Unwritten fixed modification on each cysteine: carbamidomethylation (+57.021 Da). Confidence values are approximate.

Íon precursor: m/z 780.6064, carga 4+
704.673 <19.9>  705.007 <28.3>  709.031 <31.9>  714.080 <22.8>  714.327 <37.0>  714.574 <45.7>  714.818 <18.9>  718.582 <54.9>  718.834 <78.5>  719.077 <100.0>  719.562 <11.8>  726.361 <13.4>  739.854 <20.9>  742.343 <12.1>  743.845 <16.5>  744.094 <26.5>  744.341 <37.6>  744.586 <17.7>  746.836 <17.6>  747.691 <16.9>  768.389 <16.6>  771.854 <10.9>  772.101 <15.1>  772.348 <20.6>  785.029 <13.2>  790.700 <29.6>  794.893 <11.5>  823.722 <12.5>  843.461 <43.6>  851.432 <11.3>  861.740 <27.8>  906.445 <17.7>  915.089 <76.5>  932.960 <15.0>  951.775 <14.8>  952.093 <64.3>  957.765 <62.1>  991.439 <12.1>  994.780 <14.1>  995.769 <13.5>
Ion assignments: y17^2+ (906.445) | y19^3+ +YH (704.673) | y20^3+ +E (747.691) | y21^3+ +E (790.700) | y22^3+ +V (823.722) | y23^3+ +N (861.740) | y24^3+ +C (915.089) | y25^3+ +Q (957.765) | y25^4+ (718.582) | y26^3+ +T (991.439) | y26^4+ (743.845) | y19^3+ isotope (705.007) | y25^4+ isotope (718.834) | y26^4+ isotope (744.094) | y26^4+ 2nd isotope (744.341) | y26^4+ 3rd isotope (744.586)
Likeliest peptide: FTQCNVEEYHDFLNSGGGACLFNKPSK, 90%
Modified residues: only the fixed ones
Molecular formula: C136H199N37O44S2
Calculated monoisotopic mass: 3118.3913 Da
Share of listed intensity explained: 47%
Cleavages seen: 9 of 26
Source protein: Disintegrin and metalloproteinase domain-containing protein 22 (Adam22, Q9R1V6)
Stretches of unproven order: Y9-H10, D11-K27

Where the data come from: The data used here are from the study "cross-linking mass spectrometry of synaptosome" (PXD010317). Organism(s): Mus musculus. Recorded for this sample: run type: fraction series; strain: C57BL/6; material: cerebellum; extract: synaptosome fraction; treatment: DSSO cross-linking; fraction: SCX fraction 17. Enzyme used for proteolysis: trypsin. Fragmentation: CID; instrument: LTQ Orbitrap Elite.